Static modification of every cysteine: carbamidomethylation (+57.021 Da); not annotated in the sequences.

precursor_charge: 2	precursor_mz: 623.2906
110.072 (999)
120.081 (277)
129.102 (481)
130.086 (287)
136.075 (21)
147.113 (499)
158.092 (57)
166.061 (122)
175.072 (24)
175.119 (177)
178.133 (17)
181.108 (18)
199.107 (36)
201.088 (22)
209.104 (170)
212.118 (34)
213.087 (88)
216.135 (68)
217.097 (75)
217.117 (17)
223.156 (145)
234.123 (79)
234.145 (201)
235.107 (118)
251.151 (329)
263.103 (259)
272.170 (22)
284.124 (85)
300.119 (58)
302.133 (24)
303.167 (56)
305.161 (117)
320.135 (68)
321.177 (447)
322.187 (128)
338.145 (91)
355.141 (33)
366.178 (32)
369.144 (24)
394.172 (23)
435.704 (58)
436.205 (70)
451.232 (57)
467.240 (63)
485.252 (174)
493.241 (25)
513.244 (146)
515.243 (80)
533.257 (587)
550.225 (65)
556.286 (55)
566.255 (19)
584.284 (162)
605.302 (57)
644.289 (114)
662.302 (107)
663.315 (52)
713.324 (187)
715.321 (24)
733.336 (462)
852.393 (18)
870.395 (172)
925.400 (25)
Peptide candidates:
#1 FDLHAEPDSSK (confidence 99%)
Molecular formula: C54H80N14O20
Error: -0.5 ppm
Matched intensity: 86%
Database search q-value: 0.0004
Observed mass: 1244.567 Da
Order taken from the database: F1-D2
Matched peaks:
m/z 147.113: y(1)
m/z 234.145: y(2)
m/z 321.177: y(3)
m/z 436.205: y(4)
m/z 533.257: y(5)
m/z 662.302: y(6)
m/z 733.336: y(7)
m/z 870.395: y(8)
m/z 435.704: y(8) 2+
m/z 263.103: b(2)
m/z 513.244: b(4)
m/z 584.284: b(5)
m/z 713.324: b(6)
m/z 925.400: b(8)
m/z 129.102: y(1)-H2O
m/z 130.086: y(1)-NH3
m/z 216.135: y(2)-H2O
m/z 217.117: y(2)-NH3
m/z 303.167: y(3)-H2O
m/z 515.243: y(5)-H2O
m/z 644.289: y(6)-H2O
m/z 715.321: y(7)-H2O
m/z 852.393: y(8)-H2O
m/z 235.107: a(2)
m/z 485.252: a(4)
m/z 556.286: a(5)
m/z 175.072: internal SS
m/z 181.108: internal HA-CO
m/z 201.088: internal AE
m/z 209.104: internal HA
m/z 213.087: internal PD
m/z 223.156: internal LH-CO
m/z 251.151: internal LH
m/z 300.119: internal PDS
m/z 320.135: internal HAE-H2O
m/z 322.187: internal LHA
m/z 338.145: internal HAE
m/z 366.178: internal DLH
m/z 451.232: internal LHAE
m/z 110.072: Imm-H
m/z 120.081: Imm-F

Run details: Cleaved with trypsin. Note that the instrument was Q Exactive.